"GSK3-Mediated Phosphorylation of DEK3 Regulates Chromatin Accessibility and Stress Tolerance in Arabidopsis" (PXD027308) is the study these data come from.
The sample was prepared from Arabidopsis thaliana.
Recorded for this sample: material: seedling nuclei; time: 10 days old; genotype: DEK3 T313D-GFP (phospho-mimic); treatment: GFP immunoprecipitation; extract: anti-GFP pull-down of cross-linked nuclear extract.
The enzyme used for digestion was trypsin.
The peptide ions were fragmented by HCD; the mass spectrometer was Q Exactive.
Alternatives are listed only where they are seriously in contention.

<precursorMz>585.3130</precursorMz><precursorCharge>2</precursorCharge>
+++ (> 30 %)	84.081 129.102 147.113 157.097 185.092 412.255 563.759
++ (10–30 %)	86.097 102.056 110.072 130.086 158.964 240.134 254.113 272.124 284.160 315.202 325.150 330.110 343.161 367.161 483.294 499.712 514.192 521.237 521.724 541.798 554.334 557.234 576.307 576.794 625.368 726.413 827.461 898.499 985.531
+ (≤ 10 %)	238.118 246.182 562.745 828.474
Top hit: SPSATTAAAPPAK (secure, 99%)
Modified residues: none
Chemical formula: C50H84N14O18
Theoretical neutral mass: 1168.6088 Da
Precursor mass error: +2.3 ppm
Intensity explained: 70%
Backbone bonds with an ion: 11 of 12
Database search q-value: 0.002
Observed mass: 1168.611 Da
Order not shown by the fragments: P11-A12
Interpreted peaks:
84.081	Imm-K-NH3
129.102	y1-H2O
130.086	y1-NH3
147.113	y1
157.097	a2
185.092	b2
240.134	int(AAP)
254.113	b3-H2O
272.124	b3
315.202	y3
325.150	b4-H2O
343.161	b4
412.255	y4
483.294	y5
541.798	y12 2+
554.334	y6
576.307	precursor-H2O 2+
576.794	precursor-NH3 2+
625.368	y7
726.413	y8
827.461	y9
898.499	y10
985.531	y11